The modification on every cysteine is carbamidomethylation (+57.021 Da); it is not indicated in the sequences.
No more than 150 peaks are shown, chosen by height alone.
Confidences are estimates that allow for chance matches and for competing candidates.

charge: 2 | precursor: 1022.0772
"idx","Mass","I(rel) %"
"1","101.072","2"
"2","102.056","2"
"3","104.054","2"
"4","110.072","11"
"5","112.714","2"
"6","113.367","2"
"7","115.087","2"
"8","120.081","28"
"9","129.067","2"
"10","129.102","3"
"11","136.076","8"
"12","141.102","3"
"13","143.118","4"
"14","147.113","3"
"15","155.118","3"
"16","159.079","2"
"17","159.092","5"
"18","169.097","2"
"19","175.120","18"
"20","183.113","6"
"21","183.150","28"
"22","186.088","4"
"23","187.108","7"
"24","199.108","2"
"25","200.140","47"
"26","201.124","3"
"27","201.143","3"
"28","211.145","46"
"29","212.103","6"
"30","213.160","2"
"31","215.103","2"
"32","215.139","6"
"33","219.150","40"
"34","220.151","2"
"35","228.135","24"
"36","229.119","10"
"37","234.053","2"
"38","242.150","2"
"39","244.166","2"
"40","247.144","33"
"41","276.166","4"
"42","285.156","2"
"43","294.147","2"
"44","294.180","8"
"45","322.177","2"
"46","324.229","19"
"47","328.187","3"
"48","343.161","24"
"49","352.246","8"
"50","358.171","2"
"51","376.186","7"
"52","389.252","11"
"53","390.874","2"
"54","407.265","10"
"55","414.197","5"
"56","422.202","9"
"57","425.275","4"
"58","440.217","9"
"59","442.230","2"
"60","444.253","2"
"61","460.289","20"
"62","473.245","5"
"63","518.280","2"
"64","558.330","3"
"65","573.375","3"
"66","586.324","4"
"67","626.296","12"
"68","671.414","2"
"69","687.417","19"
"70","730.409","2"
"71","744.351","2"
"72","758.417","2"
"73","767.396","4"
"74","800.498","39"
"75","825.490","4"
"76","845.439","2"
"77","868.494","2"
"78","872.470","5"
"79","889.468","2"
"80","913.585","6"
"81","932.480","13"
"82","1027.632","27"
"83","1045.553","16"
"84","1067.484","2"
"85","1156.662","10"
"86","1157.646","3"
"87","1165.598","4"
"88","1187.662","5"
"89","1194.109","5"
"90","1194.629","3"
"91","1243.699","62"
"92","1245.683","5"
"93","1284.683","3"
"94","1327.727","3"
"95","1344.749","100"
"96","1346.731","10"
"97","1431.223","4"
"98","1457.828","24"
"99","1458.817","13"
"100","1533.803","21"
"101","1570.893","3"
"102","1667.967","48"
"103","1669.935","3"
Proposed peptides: {"FVEPLLTSENILNIALTR": 0.99}
Formula: C93H155N23O28
Precursor mass error: -0.7 ppm
Bonds covered: 16 of 17
Species: Trypanosoma brucei
Stretches of unproven order: F1-V2
Peak annotations:
y_1 175.120
y_2 276.166
y_3 389.252
y_4 460.289
y_5 573.375
y_6 687.417
y_7 800.498
y_8 913.585
y_9 1027.632
y_10 1156.662
y_11 1243.699
y_12 1344.749
y_13 1457.828
y_14 1570.893
y_15 1667.967
b_2 247.144
b_3 376.186
b_4 473.245
b_5 586.324
y_12-NH3 1327.727
y_15-H2O 2+ 825.490
b_3-H2O 358.171
a_2 219.150
a_5 558.330
internal PL-CO 183.150
internal NI-CO 200.140
internal VE-CO 201.124
internal PL 211.145
internal LT 215.139
internal NI 228.135
internal VE 229.119
internal PLL 324.229
internal PLLT 425.275
E immonium 102.056
F immonium 120.081
internal NI-CO isotope 201.143
a_2 isotope 220.151

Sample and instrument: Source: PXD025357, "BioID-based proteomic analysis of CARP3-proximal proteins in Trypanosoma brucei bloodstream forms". Taxon: Trypanosoma brucei. The study asks which proteins lie close to the flagellar tip protein CARP3, which is needed for social motility and tsetse fly salivary gland colonization in Trypanosoma brucei. The sample: material: cells; time: bloodstream form. Digestion was done with trypsin. Measurements were performed with Q Exactive as the instrument. The software merged each recognised isotope cluster into one peak at charge 1.